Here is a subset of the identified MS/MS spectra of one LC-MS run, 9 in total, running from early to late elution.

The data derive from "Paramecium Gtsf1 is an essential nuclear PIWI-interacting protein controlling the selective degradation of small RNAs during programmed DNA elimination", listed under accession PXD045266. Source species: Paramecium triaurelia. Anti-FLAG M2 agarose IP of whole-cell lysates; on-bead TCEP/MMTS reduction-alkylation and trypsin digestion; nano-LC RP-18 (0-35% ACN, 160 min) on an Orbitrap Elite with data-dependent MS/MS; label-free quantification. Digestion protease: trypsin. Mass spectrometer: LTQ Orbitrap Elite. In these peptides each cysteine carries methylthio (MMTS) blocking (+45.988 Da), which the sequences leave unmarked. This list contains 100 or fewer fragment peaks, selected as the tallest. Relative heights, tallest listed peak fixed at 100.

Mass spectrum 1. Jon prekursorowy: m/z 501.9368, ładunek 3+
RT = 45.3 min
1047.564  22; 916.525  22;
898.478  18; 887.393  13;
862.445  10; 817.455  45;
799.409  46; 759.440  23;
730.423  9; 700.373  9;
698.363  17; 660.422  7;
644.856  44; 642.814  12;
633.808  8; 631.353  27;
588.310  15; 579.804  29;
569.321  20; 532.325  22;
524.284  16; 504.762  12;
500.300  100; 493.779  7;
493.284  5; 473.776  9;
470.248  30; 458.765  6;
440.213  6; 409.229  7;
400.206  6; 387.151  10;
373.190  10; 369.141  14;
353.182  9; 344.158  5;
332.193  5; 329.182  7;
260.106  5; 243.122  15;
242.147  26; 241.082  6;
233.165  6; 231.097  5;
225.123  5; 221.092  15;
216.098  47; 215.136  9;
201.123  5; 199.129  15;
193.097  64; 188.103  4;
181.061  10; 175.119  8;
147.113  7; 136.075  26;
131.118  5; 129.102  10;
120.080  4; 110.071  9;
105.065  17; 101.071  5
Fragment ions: 147.113 [y1 +K]; 332.193 [y3 +GQ]; 631.353 [y6 +GNK]; 730.423 [y7 +V]; 817.455 [y8 +S]; 409.229 [y8++]; 916.525 [y9 +V]; 458.765 [y9++]; 1047.564 [y10 +M]; 524.284 [y10++]; 588.310 [y11++ +Q]; 644.856 [y12++ +L]; 216.098 [b2 +SQ]; 329.182 [b3 +L]; 129.102 [y1-H2O]; 579.804 [y11-NH3++]; 700.373 [y13-NH3++]; 440.213 [b4-NH3]; 188.103 [a2]; 373.190 [internal-LQM]; 101.071 [imm(Q)]
Putative IDs:
#1 SQLQMVSVGNKGQK, firm
PTMs: none | Elemental formula: C62H110N20O21S | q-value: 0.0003 | Precursor neutral mass: 1502.789 Da

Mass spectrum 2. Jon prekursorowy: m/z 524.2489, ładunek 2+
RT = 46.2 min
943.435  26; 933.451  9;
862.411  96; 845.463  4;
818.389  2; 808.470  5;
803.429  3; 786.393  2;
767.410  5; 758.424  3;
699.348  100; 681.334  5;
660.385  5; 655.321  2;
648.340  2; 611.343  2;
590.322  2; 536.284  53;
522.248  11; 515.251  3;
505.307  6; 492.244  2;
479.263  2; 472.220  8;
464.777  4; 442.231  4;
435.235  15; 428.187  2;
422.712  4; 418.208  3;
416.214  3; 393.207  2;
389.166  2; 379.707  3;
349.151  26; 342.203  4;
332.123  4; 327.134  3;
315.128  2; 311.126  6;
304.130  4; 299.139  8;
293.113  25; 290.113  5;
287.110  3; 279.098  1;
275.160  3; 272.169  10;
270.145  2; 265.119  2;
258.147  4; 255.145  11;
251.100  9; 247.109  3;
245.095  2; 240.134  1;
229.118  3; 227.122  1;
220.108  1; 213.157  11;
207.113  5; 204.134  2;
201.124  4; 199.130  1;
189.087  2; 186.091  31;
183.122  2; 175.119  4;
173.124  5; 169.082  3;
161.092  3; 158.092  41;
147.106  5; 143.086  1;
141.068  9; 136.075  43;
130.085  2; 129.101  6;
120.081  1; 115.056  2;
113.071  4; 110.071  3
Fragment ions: 175.119 [y1 +R]; 272.169 [y2 +P]; 435.235 [y3 +Y]; 536.284 [y4 +T]; 699.348 [y5 +Y]; 862.411 [y6 +Y]; 933.451 [y7 +A]; 186.091 [b2 +NA]; 349.151 [b3 +Y]; 255.145 [y2-NH3]; 418.208 [y3-NH3]; 681.334 [y5-H2O]; 332.123 [b3-NH3]; 158.092 [a2]; 515.251 [precursor-H2O++]; 247.109 [internal-YT-H2O]; 265.119 [internal-YT]; 299.139 [internal-YY-CO]; 327.134 [internal-YY]; 136.075 [imm(Y)]
Putative IDs:
#1 NAYYTYPR, firm
PTMs: none | Elemental formula: C49H66N12O14 | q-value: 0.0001 | Precursor neutral mass: 1046.483 Da

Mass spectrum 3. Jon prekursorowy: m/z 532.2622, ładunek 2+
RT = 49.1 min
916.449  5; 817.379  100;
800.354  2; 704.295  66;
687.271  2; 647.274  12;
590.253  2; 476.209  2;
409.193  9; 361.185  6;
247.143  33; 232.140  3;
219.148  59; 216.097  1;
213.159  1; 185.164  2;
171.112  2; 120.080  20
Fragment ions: 232.140 [y2 +GR]; 361.185 [y3 +E]; 476.209 [y4 +D]; 590.253 [y5 +N]; 647.274 [y6 +G]; 704.295 [y7 +G]; 817.379 [y8 +L]; 409.193 [y8++]; 916.449 [y9 +V]; 247.143 [b2 +FV]; 687.271 [y7-NH3]; 800.354 [y8-NH3]; 219.148 [a2]; 171.112 [internal-LG]; 185.164 [internal-VL-CO]; 213.159 [internal-VL]; 120.080 [imm(F)]
Putative IDs:
#1 FVLGGNDEGR, firm
PTMs: none | Elemental formula: C45H70N14O16 | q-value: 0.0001 | From protein: Uncharacterized protein (POCTA_138.1.T0090058, A0A8S1SCR8) | Precursor neutral mass: 1062.510 Da

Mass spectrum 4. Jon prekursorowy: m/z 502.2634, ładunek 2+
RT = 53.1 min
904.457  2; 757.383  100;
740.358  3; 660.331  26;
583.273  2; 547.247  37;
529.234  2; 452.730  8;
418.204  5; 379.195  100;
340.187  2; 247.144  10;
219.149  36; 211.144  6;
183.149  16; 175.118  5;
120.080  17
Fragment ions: 175.118 [y1 +R]; 418.204 [y3 +QD]; 547.247 [y4 +E]; 660.331 [y5 +I]; 757.383 [y6 +P]; 379.195 [y6++]; 904.457 [y7 +F]; 452.730 [y7++]; 247.144 [b2 +VF]; 529.234 [y4-H2O]; 740.358 [y6-NH3]; 219.149 [a2]; 183.149 [internal-PI-CO]; 211.144 [internal-PI]; 340.187 [internal-PIE]; 583.273 [internal-PIEQD]; 120.080 [imm(F)]
Putative IDs:
#1 VFPIEQDR, firm
PTMs: none | Elemental formula: C45H70N12O14 | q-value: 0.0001 | Precursor neutral mass: 1002.512 Da

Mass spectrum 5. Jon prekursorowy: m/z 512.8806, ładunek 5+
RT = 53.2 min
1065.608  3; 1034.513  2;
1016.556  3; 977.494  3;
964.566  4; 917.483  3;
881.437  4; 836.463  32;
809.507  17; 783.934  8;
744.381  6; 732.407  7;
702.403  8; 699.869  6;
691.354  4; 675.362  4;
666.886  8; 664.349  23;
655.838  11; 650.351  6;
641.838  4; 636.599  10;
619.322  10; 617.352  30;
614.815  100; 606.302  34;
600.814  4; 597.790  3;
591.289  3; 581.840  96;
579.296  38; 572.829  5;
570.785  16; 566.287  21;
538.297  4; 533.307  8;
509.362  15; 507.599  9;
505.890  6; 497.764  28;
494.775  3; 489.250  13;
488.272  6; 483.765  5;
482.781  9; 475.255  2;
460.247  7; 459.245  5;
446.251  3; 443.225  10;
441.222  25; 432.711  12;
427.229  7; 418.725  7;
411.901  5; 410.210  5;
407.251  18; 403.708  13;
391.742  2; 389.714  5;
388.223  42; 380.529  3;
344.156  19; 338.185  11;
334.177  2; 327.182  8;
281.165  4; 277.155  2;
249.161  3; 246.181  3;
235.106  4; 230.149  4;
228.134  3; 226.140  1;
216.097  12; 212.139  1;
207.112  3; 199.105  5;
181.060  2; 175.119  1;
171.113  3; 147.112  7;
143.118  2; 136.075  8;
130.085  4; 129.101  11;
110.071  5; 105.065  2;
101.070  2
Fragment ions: 147.112 [y1 +K]; 246.181 [y2 +V]; 836.463 [y7]; 964.566 [y8 +K]; 482.781 [y8++]; 1065.608 [y9 +T]; 533.307 [y9++]; 388.223 [y10+++ +P]; 617.352 [y11++ +A]; 411.901 [y11+++]; 666.886 [y12++ +V]; 702.403 [y13++ +A]; 783.934 [y14++ +Y]; 744.381 [b6]; 881.437 [b7 +H]; 441.222 [b7++]; 497.764 [b8++ +L]; 579.296 [b9++ +Y]; 614.815 [b10++ +A]; 410.210 [b10+++]; 664.349 [b11++ +V]; 699.869 [b12++ +A]; 129.101 [y1-H2O]; 130.085 [y1-NH3]; 572.829 [y10-H2O++]; 432.711 [b7-NH3++]; 977.494 [b8-NH3]; 489.250 [b8-NH3++]; 570.785 [b9-NH3++]; 606.302 [b10-NH3++]; 655.838 [b11-NH3++]; 691.354 [b12-NH3++]; 101.070 [a1]; 143.118 [internal-AV-CO]; 171.113 [internal-AV]; 207.112 [internal-YA-CO]; 212.139 [internal-TK-H2O]; 230.149 [internal-TK]; 235.106 [internal-YA]; 249.161 [internal-LY-CO]; 277.155 [internal-LY]; 334.177 [internal-YAV]; 591.289 [internal-PHDQL]; 110.071 [imm(H)]; 136.075 [imm(Y)]
Putative IDs:
#1 QTRPFNHLYAVAPTKPHDQLVK, firm
PTMs: none | Elemental formula: C117H182N34O31 | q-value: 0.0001 | Precursor neutral mass: 2559.367 Da
Looks chimeric with: RIHPGNMLMGNGLK/3 at m/z 513.27, with 407.251 [b3]; 619.322 [y6]; 732.407 [y7]; 1034.513 [y10]

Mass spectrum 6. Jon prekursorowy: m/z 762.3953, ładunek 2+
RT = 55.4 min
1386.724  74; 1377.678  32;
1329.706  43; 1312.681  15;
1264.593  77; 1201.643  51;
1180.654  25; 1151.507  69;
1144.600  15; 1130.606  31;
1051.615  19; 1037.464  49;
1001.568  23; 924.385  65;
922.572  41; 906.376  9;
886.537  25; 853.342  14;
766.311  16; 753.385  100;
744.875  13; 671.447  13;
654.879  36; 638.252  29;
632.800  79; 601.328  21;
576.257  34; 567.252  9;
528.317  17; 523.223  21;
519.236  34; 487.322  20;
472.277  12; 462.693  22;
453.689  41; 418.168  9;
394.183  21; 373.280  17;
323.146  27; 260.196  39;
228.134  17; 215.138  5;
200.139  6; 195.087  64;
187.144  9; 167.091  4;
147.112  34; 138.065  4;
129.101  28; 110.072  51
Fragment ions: 147.112 [y1 +K]; 260.196 [y2 +I]; 373.280 [y3 +L]; 487.322 [y4 +N]; 671.447 [y6 +AL]; 886.537 [y8 +QS]; 1001.568 [y9 +D]; 1130.606 [y10 +E]; 1201.643 [y11 +A]; 601.328 [y11++]; 1329.706 [y12 +Q]; 1386.724 [y13 +G]; 195.087 [b2 +HG]; 323.146 [b3 +Q]; 394.183 [b4 +A]; 523.223 [b5 +E]; 638.252 [b6 +D]; 766.311 [b7 +Q]; 853.342 [b8 +S]; 924.385 [b9 +A]; 462.693 [b9++]; 1037.464 [b10 +L]; 519.236 [b10++]; 1151.507 [b11 +N]; 576.257 [b11++]; 1264.593 [b12 +L]; 632.800 [b12++]; 1377.678 [b13 +I]; 129.101 [y1-H2O]; 1312.681 [y12-NH3]; 418.168 [b8-H2O++]; 906.376 [b9-H2O]; 453.689 [b9-H2O++]; 567.252 [b11-H2O++]; 167.091 [a2]; 753.385 [precursor-H2O++]; 200.139 [internal-LN-CO]; 228.134 [internal-LN]; 110.072 [imm(H)]
Putative IDs:
#1 HGQAEDQSALNLIK, firm
PTMs: none | Elemental formula: C64H106N20O23 | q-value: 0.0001 | Precursor neutral mass: 1522.776 Da

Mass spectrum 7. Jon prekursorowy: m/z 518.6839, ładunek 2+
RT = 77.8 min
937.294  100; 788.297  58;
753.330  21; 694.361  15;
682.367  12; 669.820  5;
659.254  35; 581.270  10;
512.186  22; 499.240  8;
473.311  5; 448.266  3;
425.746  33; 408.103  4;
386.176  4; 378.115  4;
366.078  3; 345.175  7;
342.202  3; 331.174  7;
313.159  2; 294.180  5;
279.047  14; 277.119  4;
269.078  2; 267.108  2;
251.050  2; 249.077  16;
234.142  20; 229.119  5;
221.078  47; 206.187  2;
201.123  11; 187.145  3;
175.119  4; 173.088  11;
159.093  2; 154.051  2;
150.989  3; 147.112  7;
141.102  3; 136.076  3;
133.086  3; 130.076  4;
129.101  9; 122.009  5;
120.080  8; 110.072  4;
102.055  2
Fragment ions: 147.112 [y1 +K]; 234.142 [y2 +S]; 512.186 [y4 +CE]; 659.254 [y5 +F]; 788.297 [y6 +E]; 937.294 [y7 +C]; 378.115 [b3 +VCE]; 129.101 [y1-H2O]; 345.175 [y3-H2O]; 221.078 [a2]; 251.050 [internal-CE-CO]; 277.119 [internal-EF]; 279.047 [internal-CE]; 366.078 [internal-CES]; 102.055 [imm(E)]; 120.080 [imm(F)]
Putative IDs:
#1 VCEFCESK, firm
PTMs: only the fixed ones | Elemental formula: C41H65N9O14S4 | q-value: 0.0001 | Precursor neutral mass: 1035.353 Da

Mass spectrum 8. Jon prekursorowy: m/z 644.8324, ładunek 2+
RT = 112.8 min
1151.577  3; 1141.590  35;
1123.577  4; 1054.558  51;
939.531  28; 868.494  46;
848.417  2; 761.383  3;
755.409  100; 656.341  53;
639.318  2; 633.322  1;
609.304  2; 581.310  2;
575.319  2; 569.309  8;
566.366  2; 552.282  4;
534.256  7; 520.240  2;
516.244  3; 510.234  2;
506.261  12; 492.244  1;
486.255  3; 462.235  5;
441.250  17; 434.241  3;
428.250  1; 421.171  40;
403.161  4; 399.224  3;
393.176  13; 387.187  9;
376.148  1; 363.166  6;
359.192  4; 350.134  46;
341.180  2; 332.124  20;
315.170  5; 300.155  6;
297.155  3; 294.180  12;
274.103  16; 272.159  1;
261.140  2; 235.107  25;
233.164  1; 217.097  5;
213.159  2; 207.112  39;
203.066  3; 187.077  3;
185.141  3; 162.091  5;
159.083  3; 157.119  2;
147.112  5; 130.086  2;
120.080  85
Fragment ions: 147.112 [y1 +K]; 294.180 [y2 +F]; 441.250 [y3 +F]; 569.309 [y4 +Q]; 656.341 [y5 +S]; 755.409 [y6 +V]; 868.494 [y7 +I]; 939.531 [y8 +A]; 1054.558 [y9 +D]; 1141.590 [y10 +S]; 235.107 [b2 +FS]; 350.134 [b3 +D]; 421.171 [b4 +A]; 534.256 [b5 +I]; 633.322 [b6 +V]; 848.417 [b8 +SQ]; 130.086 [y1-NH3]; 552.282 [y4-NH3]; 639.318 [y5-NH3]; 1123.577 [y10-H2O]; 217.097 [b2-H2O]; 332.124 [b3-H2O]; 403.161 [b4-H2O]; 516.244 [b5-H2O]; 207.112 [a2]; 393.176 [a4]; 506.261 [a5]; 203.066 [internal-SD]; 213.159 [internal-IV]; 274.103 [internal-SDA]; 300.155 [internal-DAI]; 363.166 [internal-SQF]; 387.187 [internal-SDAI]; 399.224 [internal-DAIV]; 428.250 [internal-IVSQ]; 462.235 [internal-VSQF]; 510.234 [internal-SQFF]; 120.080 [imm(F)]
Putative IDs:
#1 FSDAIVSQFFK, firm
PTMs: none | Elemental formula: C62H89N13O17 | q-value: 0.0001 | From protein: Ubiquitin-like domain-containing protein (POCTA_138.1.T0160381, A0A8S1STG4) | Precursor neutral mass: 1287.650 Da

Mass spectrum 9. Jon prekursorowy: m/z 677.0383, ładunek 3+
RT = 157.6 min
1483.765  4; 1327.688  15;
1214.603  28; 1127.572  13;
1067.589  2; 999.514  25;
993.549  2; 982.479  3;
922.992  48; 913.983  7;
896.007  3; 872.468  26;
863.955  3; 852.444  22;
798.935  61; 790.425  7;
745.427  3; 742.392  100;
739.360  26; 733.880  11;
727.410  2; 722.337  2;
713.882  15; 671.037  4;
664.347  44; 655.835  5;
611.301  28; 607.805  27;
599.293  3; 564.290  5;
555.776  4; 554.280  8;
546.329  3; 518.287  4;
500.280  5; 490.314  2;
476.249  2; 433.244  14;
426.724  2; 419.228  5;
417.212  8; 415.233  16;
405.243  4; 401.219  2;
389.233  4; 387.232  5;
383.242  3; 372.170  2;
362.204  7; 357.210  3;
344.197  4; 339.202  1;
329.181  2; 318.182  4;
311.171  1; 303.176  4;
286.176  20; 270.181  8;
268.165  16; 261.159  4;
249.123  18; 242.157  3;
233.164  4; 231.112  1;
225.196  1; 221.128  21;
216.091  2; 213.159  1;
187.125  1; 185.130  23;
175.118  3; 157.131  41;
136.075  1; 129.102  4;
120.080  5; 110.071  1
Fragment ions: 175.118 [y1 +R]; 303.176 [y2 +Q]; 554.280 [y4 +HN]; 611.301 [y5 +G]; 739.360 [y6 +Q]; 852.444 [y7 +L]; 426.724 [y7++]; 999.514 [y8 +F]; 1127.572 [y9 +Q]; 564.290 [y9++]; 1214.603 [y10 +S]; 607.805 [y10++]; 1327.688 [y11 +L]; 664.347 [y11++]; 713.882 [y12++ +V]; 1483.765 [y13 +G]; 742.392 [y13++]; 798.935 [y14++ +L]; 872.468 [y15++ +F]; 922.992 [y16++ +T]; 185.130 [b2 +AI]; 286.176 [b3 +T]; 433.244 [b4 +F]; 546.329 [b5 +L]; 722.337 [y6-NH3]; 982.479 [y8-NH3]; 555.776 [y9-NH3++]; 599.293 [y10-NH3++]; 655.835 [y11-NH3++]; 733.880 [y13-NH3++]; 790.425 [y14-NH3++]; 913.983 [y16-H2O++]; 268.165 [b3-H2O]; 415.233 [b4-H2O]; 157.131 [a2]; 671.037 [precursor-H2O+++]; 213.159 [internal-VL]; 221.128 [internal-TF-CO]; 231.112 [internal-TF-H2O]; 233.164 [internal-FL-CO]; 249.123 [internal-TF]; 261.159 [internal-FL]; 270.181 [internal-LGV]; 311.171 [internal-LSQ-H2O]; 318.182 [internal-FLG]; 329.181 [internal-LSQ]; 357.210 [internal-GVLS]; 419.228 [internal-TFLG]; 476.249 [internal-LSQF]; 110.071 [imm(H)]; 120.080 [imm(F)]
Putative IDs:
#1 AITFLGVLSQFLQGHNQR, firm
PTMs: none | Elemental formula: C92H145N27O25 | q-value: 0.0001 | From protein: TOG domain-containing protein (POCTA_138.1.T0340102, A0A8S1U4Z1) | Precursor neutral mass: 2028.093 Da